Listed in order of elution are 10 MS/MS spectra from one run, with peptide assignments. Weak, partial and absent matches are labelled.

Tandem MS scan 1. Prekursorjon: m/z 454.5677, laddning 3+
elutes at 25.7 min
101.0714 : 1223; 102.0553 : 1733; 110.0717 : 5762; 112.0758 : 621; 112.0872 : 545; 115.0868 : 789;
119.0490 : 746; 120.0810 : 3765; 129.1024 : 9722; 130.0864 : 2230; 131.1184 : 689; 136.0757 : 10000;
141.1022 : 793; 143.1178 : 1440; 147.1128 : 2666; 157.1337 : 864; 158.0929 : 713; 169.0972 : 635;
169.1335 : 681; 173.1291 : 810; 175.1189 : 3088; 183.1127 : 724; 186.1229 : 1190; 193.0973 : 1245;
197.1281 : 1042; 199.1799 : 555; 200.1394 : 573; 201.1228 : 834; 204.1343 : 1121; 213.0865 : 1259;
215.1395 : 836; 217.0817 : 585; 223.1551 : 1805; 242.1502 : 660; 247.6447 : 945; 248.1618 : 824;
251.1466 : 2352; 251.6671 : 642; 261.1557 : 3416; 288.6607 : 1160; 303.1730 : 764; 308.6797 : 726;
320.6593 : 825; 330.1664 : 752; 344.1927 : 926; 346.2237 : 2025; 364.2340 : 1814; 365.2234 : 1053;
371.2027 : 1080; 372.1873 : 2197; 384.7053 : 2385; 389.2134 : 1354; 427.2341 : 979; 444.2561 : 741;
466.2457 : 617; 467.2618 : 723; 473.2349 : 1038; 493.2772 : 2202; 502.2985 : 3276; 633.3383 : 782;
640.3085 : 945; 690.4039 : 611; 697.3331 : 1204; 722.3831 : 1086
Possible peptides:
1) HLIEM[Oxidation]GYLQGGK (prob. 0.99)
Modified residues: oxidation on M5; Precursor error: +0.3 ppm; Precursor neutral mass: 1360.681 Da
Fragment matches: 101.0714 is immonium Q | 102.0553 is immonium E | 110.0717 is immonium H | 129.1024 is y1-H2O | 130.0864 is y1-NH3 | 136.0757 is immonium Y | 147.1128 is y1 | 186.1229 is y2-H2O | 204.1343 is y2 | 223.1551 is a2 | 242.1502 is int LQ | 261.1557 is y3 | 320.6593 is b5^2 | 346.2237 is b3-H2O | 364.2340 is b3 | 371.2027 is y4-H2O | 372.1873 is y4-NH3 | 389.2134 is y4 | 493.2772 is b4 | 502.2985 is y5 | 633.3383 is b6-CH4SO | 640.3085 is b5 | 697.3331 is b6 | 722.3831 is y7

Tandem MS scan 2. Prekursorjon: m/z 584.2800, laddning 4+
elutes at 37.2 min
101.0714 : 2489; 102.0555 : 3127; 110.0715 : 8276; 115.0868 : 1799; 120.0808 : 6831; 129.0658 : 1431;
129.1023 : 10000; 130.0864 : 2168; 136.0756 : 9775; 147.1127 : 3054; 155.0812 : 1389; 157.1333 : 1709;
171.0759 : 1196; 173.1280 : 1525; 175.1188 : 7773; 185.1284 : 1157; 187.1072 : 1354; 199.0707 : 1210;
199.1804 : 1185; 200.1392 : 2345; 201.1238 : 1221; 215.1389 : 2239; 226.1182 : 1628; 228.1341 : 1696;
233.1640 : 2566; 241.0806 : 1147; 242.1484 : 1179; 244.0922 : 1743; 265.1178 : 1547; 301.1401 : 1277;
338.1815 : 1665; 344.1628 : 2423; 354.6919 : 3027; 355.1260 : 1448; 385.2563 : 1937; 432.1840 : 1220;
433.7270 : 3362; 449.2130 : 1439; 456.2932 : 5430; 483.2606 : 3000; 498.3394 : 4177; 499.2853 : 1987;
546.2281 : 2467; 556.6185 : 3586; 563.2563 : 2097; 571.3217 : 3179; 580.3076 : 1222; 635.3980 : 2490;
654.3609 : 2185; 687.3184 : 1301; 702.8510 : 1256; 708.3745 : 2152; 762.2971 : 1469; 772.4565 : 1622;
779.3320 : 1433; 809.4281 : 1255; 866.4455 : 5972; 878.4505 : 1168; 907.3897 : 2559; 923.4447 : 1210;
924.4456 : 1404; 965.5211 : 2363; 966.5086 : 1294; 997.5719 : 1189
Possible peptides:
1) [Acetyl]-M[Oxidation]HDLNTDQENLVGTHDAPIR (prob. 0.90)
Modified residues: acetylation on the N-terminus and oxidation on M1; Precursor error: +8.7 ppm; Precursor neutral mass: 2333.091 Da
Fragment matches: 101.0714 is immonium Q | 102.0555 is immonium E | 110.0715 is immonium H | 175.1188 is y1 | 354.6919 is y6^2 | 385.2563 is y3 | 433.7270 is y8^2 | 456.2932 is y4 | 483.2606 is y9^2 | 571.3217 is y5 | 708.3745 is y6 | 809.4281 is y7 | 866.4455 is y8 | 965.5211 is y9

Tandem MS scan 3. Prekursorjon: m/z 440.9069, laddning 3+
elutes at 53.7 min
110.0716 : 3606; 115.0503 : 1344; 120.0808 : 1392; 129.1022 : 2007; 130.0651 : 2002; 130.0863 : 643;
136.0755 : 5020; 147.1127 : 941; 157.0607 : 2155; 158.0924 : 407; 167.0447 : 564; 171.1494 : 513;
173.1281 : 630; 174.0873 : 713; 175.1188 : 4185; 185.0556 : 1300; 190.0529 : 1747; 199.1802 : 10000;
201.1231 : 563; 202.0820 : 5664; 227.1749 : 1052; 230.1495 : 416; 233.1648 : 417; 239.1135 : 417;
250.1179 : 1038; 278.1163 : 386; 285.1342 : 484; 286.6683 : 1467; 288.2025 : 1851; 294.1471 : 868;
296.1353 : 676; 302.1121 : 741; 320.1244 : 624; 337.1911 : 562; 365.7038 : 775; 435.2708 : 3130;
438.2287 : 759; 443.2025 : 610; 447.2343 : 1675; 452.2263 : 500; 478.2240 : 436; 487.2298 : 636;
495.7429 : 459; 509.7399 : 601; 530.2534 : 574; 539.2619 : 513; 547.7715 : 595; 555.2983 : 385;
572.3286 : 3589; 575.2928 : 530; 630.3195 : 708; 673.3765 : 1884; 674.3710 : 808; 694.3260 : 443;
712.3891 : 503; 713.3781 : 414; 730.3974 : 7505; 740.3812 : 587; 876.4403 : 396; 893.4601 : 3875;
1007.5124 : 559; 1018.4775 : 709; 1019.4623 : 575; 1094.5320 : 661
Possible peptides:
1) LISNYGTHFIR (prob. 0.99)
Modified residues: none; Precursor error: +0.2 ppm; Precursor neutral mass: 1319.699 Da
Fragment matches: 110.0716 is immonium H | 120.0808 is immonium F | 136.0755 is immonium Y | 158.0924 is y1-NH3 | 173.1281 is int IS-CO | 174.0873 is int SN-CO | 175.1188 is y1 | 199.1802 is a2 | 201.1231 is int IS | 202.0820 is int SN | 227.1749 is b2 | 239.1135 is int TH | 285.1342 is int HF | 286.6683 is y4^2 | 288.2025 is y2 | 296.1353 is int GTH | 337.1911 is y5^2 | 365.7038 is y6^2 | 435.2708 is y3 | 438.2287 is y7-H2O^2 | 443.2025 is int GTHF | 447.2343 is y7^2 | 495.7429 is y8-NH3^2 | 539.2619 is y9-NH3^2 | 547.7715 is y9^2 | 555.2983 is y4-NH3 | 572.3286 is y4 | 630.3195 is b6-H2O | 673.3765 is y5 | 712.3891 is y6-H2O | 713.3781 is y6-NH3 | 730.3974 is y6 | 876.4403 is y7-NH3 | 893.4601 is y7 | 1007.5124 is y8 | 1094.5320 is y9

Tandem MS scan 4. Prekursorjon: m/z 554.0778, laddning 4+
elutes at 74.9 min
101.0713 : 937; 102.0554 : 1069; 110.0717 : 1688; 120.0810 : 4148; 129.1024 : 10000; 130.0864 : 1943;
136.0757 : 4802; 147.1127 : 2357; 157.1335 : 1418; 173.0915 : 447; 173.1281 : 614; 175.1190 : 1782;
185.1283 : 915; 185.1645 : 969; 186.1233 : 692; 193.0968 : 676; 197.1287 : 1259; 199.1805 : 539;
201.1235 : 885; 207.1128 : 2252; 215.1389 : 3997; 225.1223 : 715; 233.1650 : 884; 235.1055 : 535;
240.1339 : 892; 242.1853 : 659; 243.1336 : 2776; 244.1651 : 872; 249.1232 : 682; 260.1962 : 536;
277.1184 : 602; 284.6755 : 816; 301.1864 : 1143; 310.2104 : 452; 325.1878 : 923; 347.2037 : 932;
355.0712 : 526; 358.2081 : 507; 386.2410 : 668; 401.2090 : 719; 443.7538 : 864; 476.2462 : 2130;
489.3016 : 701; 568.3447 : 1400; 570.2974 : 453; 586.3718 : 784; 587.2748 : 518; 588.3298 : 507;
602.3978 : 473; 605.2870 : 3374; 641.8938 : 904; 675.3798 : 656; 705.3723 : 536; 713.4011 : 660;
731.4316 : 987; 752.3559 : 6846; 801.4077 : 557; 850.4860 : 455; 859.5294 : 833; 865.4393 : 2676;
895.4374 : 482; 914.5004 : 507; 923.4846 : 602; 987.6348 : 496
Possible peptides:
1) SGKLKGDDLQAIKKELTQIK (prob. 0.90)
Modified residues: none; Precursor error: +1.4 ppm; Precursor neutral mass: 2212.282 Da
Fragment matches: 101.0713 is immonium Q | 102.0554 is immonium E | 129.1024 is y1-H2O | 130.0864 is y1-NH3 | 147.1127 is y1 | 242.1853 is y2-H2O | 260.1962 is y2 | 386.2410 is b4 | 401.2090 is b8^2 | 489.3016 is y4 | 586.3718 is y10^2 | 602.3978 is y5 | 641.8938 is y11-NH3^2 | 731.4316 is y6 | 801.4077 is b8 | 850.4860 is y15^2 | 859.5294 is y7 | 914.5004 is b9 | 987.6348 is y8

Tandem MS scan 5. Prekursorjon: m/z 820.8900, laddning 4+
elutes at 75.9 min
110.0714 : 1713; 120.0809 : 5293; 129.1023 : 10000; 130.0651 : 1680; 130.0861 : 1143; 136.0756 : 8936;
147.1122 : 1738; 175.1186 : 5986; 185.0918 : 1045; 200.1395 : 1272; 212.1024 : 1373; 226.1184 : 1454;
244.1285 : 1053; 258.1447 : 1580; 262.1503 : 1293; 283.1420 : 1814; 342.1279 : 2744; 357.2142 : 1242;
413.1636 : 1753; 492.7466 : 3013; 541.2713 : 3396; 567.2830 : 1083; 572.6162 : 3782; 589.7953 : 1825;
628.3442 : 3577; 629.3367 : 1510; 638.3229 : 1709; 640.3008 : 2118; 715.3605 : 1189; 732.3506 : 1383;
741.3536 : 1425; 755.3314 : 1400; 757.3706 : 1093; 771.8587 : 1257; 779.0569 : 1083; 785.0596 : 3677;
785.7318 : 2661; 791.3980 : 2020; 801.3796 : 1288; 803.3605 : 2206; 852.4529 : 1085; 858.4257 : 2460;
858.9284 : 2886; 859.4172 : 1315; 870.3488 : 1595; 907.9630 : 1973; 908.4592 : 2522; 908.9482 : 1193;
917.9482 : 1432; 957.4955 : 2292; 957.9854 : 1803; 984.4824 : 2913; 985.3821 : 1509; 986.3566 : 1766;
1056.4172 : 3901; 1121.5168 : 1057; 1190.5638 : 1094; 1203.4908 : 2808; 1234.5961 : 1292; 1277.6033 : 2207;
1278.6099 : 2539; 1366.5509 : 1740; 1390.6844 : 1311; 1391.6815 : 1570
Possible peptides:
1) GRGGAVGGEKDPPPPGTQGVVYFADDDNTYSR selected as M+1 (prob. 0.90)
Modified residues: none; Precursor neutral mass: 3279.531 Da (M+1 peak)
Fragment matches: 120.0809 is immonium F | 136.0756 is immonium Y | 175.1186 is y1 | 244.1285 is int KD | 258.1447 is int EK | 262.1503 is y2 | 492.7466 is b11^2 | 541.2713 is b12^2 | 572.6162 is b19^3 | 589.7953 is b13^2 | 638.3229 is b14^2 | 640.3008 is y5 | 715.3605 is b16^2 | 741.3536 is b9 | 755.3314 is y6 | 757.3706 is b17-NH3^2 | 858.4257 is b19^2 | 858.9284 is b19^2 isotope | 870.3488 is y7 | 907.9630 is b20^2 | 908.4592 is b20^2 isotope | 957.4955 is b21^2 | 984.4824 is b11 | 985.3821 is y8 | 1056.4172 is y9 | 1203.4908 is y10 | 1366.5509 is y11

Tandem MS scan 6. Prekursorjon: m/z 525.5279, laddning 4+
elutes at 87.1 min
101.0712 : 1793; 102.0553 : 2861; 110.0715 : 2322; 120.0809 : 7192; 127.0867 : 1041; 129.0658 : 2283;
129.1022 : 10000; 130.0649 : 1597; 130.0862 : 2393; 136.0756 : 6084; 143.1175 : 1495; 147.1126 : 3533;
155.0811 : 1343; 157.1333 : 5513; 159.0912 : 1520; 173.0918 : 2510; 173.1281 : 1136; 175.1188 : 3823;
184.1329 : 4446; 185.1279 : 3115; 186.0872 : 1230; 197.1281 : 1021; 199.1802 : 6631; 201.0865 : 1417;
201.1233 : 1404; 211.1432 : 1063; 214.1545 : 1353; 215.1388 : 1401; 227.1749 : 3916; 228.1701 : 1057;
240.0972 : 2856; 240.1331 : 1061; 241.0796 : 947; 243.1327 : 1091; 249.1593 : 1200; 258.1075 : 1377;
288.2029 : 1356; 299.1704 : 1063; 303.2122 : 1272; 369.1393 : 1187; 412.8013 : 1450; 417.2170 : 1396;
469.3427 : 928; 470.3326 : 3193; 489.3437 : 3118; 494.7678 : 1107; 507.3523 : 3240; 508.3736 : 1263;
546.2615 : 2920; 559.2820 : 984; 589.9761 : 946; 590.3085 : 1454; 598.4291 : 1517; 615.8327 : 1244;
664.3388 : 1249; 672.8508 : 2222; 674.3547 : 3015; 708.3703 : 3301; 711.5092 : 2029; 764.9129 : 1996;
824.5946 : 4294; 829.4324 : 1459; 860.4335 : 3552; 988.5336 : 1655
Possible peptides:
1) IAEQELANLEKWKEQNR (prob. 0.99)
Modified residues: none; Precursor error: +0.8 ppm; Precursor neutral mass: 2098.082 Da
Fragment matches: 101.0712 is immonium Q | 102.0553 is immonium E | 157.1333 is a2 | 159.0912 is immonium W | 175.1188 is y1 | 185.1279 is b2 | 299.1704 is int LAN | 417.2170 is y3 | 494.7678 is y7^2 | 546.2615 is y4 | 615.8327 is y9^2 | 664.3388 is y10-NH3^2 | 672.8508 is y10^2 | 674.3547 is y5 | 708.3703 is y11^2 | 764.9129 is y12^2 | 829.4324 is y13^2 | 860.4335 is y6 | 988.5336 is y7

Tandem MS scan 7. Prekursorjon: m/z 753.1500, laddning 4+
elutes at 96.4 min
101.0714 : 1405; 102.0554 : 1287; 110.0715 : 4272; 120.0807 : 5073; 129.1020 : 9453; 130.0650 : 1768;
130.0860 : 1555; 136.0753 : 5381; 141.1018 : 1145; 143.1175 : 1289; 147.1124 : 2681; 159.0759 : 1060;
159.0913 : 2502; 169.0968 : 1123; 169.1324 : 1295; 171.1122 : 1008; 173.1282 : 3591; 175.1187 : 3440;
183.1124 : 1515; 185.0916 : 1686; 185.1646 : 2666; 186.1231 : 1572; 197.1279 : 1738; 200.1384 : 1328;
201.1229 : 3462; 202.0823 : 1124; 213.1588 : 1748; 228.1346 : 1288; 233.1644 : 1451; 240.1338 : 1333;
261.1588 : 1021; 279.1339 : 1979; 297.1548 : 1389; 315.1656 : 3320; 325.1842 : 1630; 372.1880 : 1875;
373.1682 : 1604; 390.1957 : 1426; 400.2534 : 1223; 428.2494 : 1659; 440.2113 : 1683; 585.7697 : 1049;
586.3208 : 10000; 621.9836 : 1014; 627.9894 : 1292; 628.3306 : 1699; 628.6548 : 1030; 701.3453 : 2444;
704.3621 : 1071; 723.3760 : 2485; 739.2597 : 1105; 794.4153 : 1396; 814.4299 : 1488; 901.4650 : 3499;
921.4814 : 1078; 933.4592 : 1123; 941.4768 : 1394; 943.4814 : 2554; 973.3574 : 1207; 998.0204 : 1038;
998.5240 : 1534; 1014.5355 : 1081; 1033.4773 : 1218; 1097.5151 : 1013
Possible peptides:
1) LSNLVGKPSENHPLHNSGLLSLDPVQDK selected as M+1 (prob. 0.90)
Modified residues: none; Precursor neutral mass: 3008.571 Da (M+1 peak)
Fragment matches: 101.0714 is immonium Q | 102.0554 is immonium E | 110.0715 is immonium H | 129.1020 is y1-H2O | 130.0860 is y1-NH3 | 147.1124 is y1 | 173.1282 is a2 | 183.1124 is b2-H2O | 201.1229 is b2 | 297.1548 is b3-H2O | 315.1656 is b3 | 325.1842 is int PVQ | 372.1880 is y3-H2O | 373.1682 is y3-NH3 | 390.1957 is y3 | 400.2534 is a4 | 428.2494 is b4 | 440.2113 is int DPVQ | 586.3208 is y5 | 627.9894 is b18^3 | 701.3453 is y6 | 814.4299 is y7 | 901.4650 is y8 | 941.4768 is b18^2 | 998.0204 is b19^2 | 998.5240 is b19^2 isotope | 1014.5355 is y9

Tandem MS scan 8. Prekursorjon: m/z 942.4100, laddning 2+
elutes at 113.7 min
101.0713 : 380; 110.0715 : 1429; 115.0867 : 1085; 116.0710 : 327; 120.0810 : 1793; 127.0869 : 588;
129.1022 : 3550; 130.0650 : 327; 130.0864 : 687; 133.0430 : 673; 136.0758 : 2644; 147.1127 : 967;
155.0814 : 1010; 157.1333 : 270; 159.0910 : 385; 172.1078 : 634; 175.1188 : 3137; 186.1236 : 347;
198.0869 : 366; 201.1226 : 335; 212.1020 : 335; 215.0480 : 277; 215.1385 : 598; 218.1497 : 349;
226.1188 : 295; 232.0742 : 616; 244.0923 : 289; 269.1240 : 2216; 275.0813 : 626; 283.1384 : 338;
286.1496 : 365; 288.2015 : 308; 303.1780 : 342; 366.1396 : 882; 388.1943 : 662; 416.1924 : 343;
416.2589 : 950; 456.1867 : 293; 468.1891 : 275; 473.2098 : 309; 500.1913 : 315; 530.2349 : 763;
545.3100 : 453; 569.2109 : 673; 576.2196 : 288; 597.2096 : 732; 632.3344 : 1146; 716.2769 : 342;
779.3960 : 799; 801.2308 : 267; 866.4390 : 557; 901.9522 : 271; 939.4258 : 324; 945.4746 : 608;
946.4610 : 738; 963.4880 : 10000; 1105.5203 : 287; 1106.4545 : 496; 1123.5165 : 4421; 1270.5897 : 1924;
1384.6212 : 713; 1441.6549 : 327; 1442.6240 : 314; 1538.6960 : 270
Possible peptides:
1) AC[Carbamidomethyl]GGPGNFC[Carbamidomethyl]PSFSELQR (prob. 0.99)
Modified residues: carbamidomethylation on C2 and carbamidomethylation on C9; Precursor error: -1.9 ppm; Precursor neutral mass: 1882.805 Da
Fragment matches: 101.0713 is immonium Q | 120.0810 is immonium F | 127.0869 is int GP-CO | 133.0430 is immonium C(cam) | 155.0814 is int GP | 175.1188 is y1 | 212.1020 is int GGP | 232.0742 is b2 | 269.1240 is int PGN | 275.0813 is int C[Carbamidomethyl]GG | 286.1496 is y2-NH3 | 303.1780 is y2 | 416.1924 is int PGNF | 416.2589 is y3 | 500.1913 is b6 | 545.3100 is y4 | 576.2196 is int PGNFC[Carbamidomethyl] | 597.2096 is b7-NH3 | 632.3344 is y5 | 779.3960 is y6 | 866.4390 is y7 | 945.4746 is y8-H2O | 946.4610 is y8-NH3 | 963.4880 is y8 | 1105.5203 is y9-H2O | 1123.5165 is y9 | 1270.5897 is y10 | 1384.6212 is y11 | 1441.6549 is y12 | 1538.6960 is y13

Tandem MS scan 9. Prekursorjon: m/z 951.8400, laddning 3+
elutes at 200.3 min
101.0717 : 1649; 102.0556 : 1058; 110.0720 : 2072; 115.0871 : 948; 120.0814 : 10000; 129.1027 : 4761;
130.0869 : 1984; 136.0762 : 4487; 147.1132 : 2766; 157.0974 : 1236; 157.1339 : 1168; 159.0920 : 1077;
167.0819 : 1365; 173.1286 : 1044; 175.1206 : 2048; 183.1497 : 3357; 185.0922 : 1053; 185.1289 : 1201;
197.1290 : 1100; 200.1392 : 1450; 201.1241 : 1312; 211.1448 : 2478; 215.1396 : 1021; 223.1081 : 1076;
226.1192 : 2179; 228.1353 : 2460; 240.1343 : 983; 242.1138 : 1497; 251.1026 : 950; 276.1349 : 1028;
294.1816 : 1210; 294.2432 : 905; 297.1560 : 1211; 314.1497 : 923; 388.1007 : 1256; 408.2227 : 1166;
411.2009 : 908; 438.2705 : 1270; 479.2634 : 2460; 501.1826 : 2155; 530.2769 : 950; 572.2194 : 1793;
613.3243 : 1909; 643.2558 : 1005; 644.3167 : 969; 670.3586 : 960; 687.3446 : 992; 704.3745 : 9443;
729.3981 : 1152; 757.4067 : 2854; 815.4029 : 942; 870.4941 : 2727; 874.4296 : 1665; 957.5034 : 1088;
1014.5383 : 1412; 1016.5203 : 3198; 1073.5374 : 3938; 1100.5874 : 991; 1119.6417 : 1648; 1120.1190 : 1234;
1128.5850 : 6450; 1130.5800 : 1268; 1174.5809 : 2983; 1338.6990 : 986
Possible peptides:
1) IRMENILSGNPLLNLTGPSQPQANFK selected as M+1 (prob. 0.60)
2) IRMENILSGNPLLN[Deamidated]LTGPSQPQANFK (prob. 0.30)
Either deamidation, or the instrument picked a heavier isotope.
Precursor neutral mass: 2852.498 Da (M+1 peak)
Fragment matches (top candidate): 101.0717 is immonium Q | 102.0556 is immonium E | 120.0814 is immonium F | 129.1027 is y1-H2O | 130.0869 is y1-NH3 | 147.1132 is y1 | 157.0974 is int PS-CO | 167.0819 is int PS-H2O | 173.1286 is int LS-CO | 183.1497 is int PL-CO | 185.0922 is int PS | 197.1290 is int LT-H2O | 200.1392 is int NI-CO | 201.1241 is int LS | 211.1448 is int PL | 215.1396 is int LT | 226.1192 is int QP | 228.1353 is int NI | 240.1343 is y4^2 | 242.1138 is int GPS | 294.1816 is y2 | 297.1560 is int PQA | 314.1497 is b5-NH3^2 | 408.2227 is y3 | 411.2009 is int PQAN | 438.2705 is int NPLL | 479.2634 is y4 | 530.2769 is b4 | 613.3243 is b11^2 | 644.3167 is b5 | 687.3446 is y6-NH3 | 704.3745 is y6 | 757.4067 is b6 | 815.4029 is y7-NH3 | 870.4941 is b7 | 957.5034 is b8 | 1014.5383 is b9 | 1016.5203 is y9 | 1073.5374 is y10 | 1100.5874 is a10 | 1128.5850 is b10 | 1174.5809 is y11 | 1338.6990 is b12

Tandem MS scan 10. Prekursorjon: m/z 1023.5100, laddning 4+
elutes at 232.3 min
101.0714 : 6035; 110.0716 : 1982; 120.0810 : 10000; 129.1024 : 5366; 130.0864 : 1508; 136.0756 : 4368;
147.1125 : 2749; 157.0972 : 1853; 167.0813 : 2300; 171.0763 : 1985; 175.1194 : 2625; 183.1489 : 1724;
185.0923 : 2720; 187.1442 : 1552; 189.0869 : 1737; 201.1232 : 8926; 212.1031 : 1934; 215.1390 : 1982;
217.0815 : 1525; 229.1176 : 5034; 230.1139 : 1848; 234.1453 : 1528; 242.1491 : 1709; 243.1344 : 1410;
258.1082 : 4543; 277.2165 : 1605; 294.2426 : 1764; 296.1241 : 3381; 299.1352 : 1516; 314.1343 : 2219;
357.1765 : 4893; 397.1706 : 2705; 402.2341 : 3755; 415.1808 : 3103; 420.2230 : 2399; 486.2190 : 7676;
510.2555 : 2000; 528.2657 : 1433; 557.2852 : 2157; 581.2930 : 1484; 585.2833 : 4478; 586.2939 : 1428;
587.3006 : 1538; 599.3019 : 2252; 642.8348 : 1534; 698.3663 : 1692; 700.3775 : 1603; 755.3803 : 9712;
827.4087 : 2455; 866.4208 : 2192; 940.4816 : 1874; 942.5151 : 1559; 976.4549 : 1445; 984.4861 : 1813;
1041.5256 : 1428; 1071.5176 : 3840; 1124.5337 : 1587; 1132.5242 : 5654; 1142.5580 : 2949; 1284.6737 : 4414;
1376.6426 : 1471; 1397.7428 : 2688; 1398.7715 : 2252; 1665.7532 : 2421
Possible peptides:
1) DLQEVIELTKDLLSTQPSETLASSDSFASTQPTHSWK selected as M+1 (prob. 0.90)
Modified residues: none; Precursor neutral mass: 4090.011 Da (M+1 peak)
Fragment matches: 101.0714 is immonium Q | 110.0716 is immonium H | 120.0810 is immonium F | 129.1024 is y1-H2O | 130.0864 is y1-NH3 | 147.1125 is y1 | 157.0972 is int PS-CO | 167.0813 is int PS-H2O | 171.0763 is int ST-H2O | 185.0923 is int PS | 187.1442 is int LT-CO | 189.0869 is int ST | 201.1232 is a2 | 212.1031 is int TQ-H2O | 215.1390 is int LT | 217.0815 is int SE | 229.1176 is b2 | 230.1139 is int TQ | 242.1491 is int LQ | 243.1344 is int IE | 258.1082 is int QE | 296.1241 is int PSE-H2O | 314.1343 is int PSE | 357.1765 is b3 | 415.1808 is int PSET | 420.2230 is y3 | 486.2190 is b4 | 528.2657 is int PSETL | 557.2852 is y4 | 585.2833 is b5 | 599.3019 is int PSETLA | 642.8348 is b11^2 | 698.3663 is b6 | 755.3803 is y6 | 827.4087 is b7 | 866.4208 is y7-NH3 | 940.4816 is b8 | 984.4861 is y8 | 1041.5256 is b9 | 1071.5176 is y9 | 1124.5337 is y10-H2O | 1132.5242 is y21^2 | 1142.5580 is y10 | 1284.6737 is b11 | 1376.6426 is y12 | 1397.7428 is b12 | 1665.7532 is y15

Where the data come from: Species: Homo sapiens. The proteins were cleaved with trypsin. Fragmentation used: HCD.